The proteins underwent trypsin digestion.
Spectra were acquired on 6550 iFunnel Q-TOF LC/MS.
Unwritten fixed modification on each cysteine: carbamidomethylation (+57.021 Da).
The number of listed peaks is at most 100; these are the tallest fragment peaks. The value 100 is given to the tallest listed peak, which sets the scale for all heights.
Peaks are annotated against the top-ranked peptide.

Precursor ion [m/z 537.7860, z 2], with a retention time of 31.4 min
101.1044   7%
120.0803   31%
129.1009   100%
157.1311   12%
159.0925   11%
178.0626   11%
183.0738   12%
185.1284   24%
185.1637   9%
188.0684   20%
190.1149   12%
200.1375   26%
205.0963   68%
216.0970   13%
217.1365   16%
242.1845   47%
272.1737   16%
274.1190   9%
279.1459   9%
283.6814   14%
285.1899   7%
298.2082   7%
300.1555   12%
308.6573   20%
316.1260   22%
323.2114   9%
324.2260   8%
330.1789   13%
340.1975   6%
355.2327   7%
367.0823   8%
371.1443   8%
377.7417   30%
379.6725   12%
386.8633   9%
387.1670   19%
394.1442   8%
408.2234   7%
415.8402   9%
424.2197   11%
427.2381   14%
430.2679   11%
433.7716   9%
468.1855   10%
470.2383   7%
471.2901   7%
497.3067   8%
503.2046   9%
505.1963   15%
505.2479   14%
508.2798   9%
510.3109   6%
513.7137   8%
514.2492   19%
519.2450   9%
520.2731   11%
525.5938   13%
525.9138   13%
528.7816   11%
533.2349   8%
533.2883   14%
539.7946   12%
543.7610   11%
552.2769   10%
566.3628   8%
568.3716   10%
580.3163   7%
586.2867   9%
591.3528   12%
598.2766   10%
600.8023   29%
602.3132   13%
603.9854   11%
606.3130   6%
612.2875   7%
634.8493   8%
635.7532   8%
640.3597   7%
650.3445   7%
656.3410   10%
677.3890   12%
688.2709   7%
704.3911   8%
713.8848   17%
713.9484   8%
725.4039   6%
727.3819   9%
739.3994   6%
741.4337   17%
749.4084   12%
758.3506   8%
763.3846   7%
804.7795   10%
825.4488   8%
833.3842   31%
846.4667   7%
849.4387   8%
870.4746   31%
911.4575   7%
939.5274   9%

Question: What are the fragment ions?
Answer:
205.0963  y_1 +W
833.3842  y_7
242.1845  b_2 +LK
497.3067  b_5 +PGT
741.4337  b_7 +MI
870.4746  b_8 +E
316.1260  y_2-H2O
528.7816  parent-H2O^2+
159.0925  W immonium

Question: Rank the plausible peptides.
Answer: LKPGTMIEW
Confidence in the match: 0.90

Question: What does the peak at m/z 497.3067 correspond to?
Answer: The m/z 497.3067 peak is b_5, meaning the first 5 residues (LKPGT), charge 1+.

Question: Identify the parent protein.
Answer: Protein NipSnap homolog 1 (NIPSNAP1, Q9BPW8), residues 192 to 200.

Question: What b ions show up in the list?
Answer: b2, b5, b7 and b8.